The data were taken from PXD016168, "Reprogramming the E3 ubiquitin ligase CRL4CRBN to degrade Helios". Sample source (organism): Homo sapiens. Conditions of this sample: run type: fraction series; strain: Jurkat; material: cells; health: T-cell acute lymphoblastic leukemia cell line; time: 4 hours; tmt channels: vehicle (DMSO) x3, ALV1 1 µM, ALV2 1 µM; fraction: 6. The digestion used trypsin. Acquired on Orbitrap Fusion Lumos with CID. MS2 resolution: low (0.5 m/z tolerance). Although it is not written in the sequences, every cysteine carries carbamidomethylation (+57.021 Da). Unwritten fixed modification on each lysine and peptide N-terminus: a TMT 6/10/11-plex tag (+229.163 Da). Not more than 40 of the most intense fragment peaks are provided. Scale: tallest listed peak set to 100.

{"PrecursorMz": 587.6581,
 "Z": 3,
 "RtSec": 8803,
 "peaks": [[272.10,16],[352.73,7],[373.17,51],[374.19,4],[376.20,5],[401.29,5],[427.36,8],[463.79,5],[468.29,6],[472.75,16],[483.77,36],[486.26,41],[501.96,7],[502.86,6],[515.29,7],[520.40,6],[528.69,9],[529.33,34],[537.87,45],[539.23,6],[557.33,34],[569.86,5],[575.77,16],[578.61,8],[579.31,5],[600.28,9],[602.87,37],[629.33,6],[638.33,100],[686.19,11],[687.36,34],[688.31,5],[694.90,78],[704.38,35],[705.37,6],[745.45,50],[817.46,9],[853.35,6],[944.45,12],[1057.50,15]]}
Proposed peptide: LQESPCIFALTPR
Reliability: high
Mods: only the fixed ones
Molecular formula: C76[13C]4H130N19[15N]O22S
Precursor mass error: +1.8 ppm
Share of listed intensity explained: 83%
Bonds covered: 8 of 12
Measured neutral mass: 1759.952 Da
Residues whose order the peaks leave open: L1-E3, P5-C6, P12-R13
What each peak is: 638.33 (b9^2+); 694.90 (b10^2+); 373.17 (y3); 745.45 (b11^2+); 537.87 (y9^2+); 486.26 (y4); 602.87 (b8^2+); 704.38 (y6); 557.33 (y5); 529.33 (b7^2+); 687.36 (b4); 472.75 (b6^2+); 272.10 (y2); 1057.50 (b7); 944.45 (b6); 600.28 (b3); 817.46 (y7); 352.73 (y6^2+); 539.23 (y5-H2O); 705.37 (y6 M+1); 629.33 (b9-H2O^2+); 520.40 (b7-H2O^2+); 468.29 (y4-H2O); 463.79 (b6-H2O^2+); 688.31 (b4 M+1); 374.19 (y3 M+1)